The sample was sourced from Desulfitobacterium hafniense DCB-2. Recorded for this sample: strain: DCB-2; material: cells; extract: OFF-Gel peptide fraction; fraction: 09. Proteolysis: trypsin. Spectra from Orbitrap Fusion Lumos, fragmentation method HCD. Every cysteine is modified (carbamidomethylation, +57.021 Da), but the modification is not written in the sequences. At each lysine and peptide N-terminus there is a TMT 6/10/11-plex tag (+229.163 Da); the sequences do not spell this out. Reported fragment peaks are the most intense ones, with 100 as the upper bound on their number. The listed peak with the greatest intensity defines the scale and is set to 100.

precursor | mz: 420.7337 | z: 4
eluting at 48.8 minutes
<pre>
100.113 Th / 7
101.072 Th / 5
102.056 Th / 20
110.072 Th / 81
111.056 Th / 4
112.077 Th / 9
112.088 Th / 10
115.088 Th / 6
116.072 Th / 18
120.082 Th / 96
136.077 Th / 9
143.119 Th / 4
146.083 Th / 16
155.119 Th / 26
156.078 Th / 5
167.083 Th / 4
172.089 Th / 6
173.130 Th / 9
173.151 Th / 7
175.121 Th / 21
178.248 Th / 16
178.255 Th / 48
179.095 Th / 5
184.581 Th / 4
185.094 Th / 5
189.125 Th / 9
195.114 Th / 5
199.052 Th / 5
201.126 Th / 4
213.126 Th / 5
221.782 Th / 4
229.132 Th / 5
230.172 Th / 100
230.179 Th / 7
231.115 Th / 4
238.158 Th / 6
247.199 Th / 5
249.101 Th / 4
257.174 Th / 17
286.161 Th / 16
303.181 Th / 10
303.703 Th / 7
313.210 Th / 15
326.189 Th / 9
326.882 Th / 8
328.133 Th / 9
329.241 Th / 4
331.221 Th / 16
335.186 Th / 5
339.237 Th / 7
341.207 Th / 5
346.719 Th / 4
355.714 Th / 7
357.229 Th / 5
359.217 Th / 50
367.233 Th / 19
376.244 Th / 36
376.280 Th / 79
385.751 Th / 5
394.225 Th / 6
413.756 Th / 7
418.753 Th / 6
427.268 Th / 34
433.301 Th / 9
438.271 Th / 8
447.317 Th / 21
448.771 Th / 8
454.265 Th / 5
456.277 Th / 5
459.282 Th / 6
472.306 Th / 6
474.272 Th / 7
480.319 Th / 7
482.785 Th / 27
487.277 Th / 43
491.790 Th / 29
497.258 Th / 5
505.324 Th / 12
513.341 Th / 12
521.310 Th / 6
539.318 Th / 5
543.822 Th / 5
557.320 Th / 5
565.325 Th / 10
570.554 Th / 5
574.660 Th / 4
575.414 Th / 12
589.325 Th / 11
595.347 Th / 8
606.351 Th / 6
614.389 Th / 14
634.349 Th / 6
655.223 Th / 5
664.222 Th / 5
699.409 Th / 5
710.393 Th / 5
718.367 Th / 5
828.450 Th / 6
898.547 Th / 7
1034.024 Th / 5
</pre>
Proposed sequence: EQFEM(ox)RTHK (99%)
PTMs: oxidation on M5; Chemical formula: C67[13C]8H120N18[15N]2O21S; Theoretical neutral mass: 1678.8867 Da; Precursor error: +11.3 ppm; Matched intensity: 42%; Bonds covered: 7 of 8
Fragment assignments:
ion	m/z
whole tag	230.172
imm F	120.082
imm H	110.072
y1	376.280
b1	359.217
b2	487.277
imm E	102.056
y2++	257.174
a1	331.221
y3	614.389
y2	513.341
imm R-NH3	112.088
a3	606.351
b3	634.349
a2	459.282
y4++	385.751
imm Q	101.072